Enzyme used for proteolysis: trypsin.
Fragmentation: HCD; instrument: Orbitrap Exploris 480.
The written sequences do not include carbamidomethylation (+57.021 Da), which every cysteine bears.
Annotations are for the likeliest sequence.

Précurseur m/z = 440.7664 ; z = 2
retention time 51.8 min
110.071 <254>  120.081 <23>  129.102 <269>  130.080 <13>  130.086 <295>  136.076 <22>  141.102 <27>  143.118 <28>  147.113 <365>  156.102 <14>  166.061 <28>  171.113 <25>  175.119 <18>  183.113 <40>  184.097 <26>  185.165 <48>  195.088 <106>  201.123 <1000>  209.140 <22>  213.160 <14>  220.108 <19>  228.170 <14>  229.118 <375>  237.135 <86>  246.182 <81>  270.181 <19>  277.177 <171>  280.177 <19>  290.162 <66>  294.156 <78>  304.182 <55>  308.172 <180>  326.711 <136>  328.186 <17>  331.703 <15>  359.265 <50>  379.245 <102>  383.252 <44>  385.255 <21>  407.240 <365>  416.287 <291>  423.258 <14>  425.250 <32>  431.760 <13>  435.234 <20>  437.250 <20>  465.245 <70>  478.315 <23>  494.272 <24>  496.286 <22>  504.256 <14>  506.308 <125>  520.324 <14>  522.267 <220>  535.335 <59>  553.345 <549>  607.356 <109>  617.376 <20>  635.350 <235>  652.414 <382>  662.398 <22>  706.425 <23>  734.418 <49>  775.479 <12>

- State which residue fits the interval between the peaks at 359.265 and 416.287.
  The separation is 57.022, consistent with glycine (G) at residue mass 57.021.

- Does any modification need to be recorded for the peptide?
  No, none to report.

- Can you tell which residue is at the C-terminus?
  Lysine, written K.

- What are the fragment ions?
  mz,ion
110.07,H immonium
129.10,y1-H2O
130.09,y1-NH3
143.12,internal GL-CO
147.11,y1
171.11,internal GL
185.17,internal LV-CO
195.09,internal HG
201.12,a2
209.14,internal VH-CO
213.16,internal LV
228.17,y2-H2O
229.12,b2
237.14,internal VH
246.18,y2
270.18,internal GLV
277.18,y5^2
294.16,internal VHG
308.17,internal HGL
326.71,y6^2
328.19,b3
359.27,y3
383.25,y7^2
407.24,internal LVHG
416.29,y4
431.76,parent-H2O^2
437.25,a4
465.25,b4
494.27,a5
504.26,b5-H2O
522.27,b5
553.35,y5
607.36,a6
635.35,b6
652.41,y6
706.43,a7
734.42,b7

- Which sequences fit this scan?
  DLVHGLVK
Estimated probability: 99%

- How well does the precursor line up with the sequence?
  The error is +0.5 ppm relative to the theoretical m/z of 440.7662.

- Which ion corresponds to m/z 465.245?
  It is b4 at m/z 465.245: the first 4 residues (DLVH), charge 1+.

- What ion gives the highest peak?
  Identity of m/z 201.123: a2 - the first 2 residues (DL), charge 1+, minus CO.

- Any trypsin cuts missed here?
  There are none.